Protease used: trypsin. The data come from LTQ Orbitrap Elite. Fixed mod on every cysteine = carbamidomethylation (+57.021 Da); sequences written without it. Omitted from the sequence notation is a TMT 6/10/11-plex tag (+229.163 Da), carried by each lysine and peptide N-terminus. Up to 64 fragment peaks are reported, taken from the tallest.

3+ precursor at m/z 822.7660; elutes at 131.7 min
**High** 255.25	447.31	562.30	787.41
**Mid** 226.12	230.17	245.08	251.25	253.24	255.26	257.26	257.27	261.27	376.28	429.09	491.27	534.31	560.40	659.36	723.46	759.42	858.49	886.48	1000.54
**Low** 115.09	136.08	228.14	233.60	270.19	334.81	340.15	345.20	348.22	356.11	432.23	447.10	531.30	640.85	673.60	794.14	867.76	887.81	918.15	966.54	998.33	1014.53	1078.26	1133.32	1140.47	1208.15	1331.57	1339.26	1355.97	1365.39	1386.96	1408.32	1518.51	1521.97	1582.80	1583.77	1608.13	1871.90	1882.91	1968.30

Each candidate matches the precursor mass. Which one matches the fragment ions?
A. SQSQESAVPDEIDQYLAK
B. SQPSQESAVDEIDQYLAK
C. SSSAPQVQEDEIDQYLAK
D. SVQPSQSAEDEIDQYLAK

C. Ion matches (b and y): 5 for A, 5 for B, 10 for C and 6 for D.

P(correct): 99%
Fragment annotation:
* 376.28 = y1+
* 447.31 = y2+
* 560.40 = y3+
* 723.46 = y4+
* 966.54 = y6+
* 491.27 = b3+
* 562.30 = b4+
* 659.36 = b5+
* 787.41 = b6+
* 886.48 = b7+
* 534.31 = a4+
* 759.42 = a6+
* 858.49 = a7+
* 226.12 = internal PQ
* 228.14 = internal QV
* 245.08 = internal ED
* 136.08 = immonium Y
* 230.17 = tag ion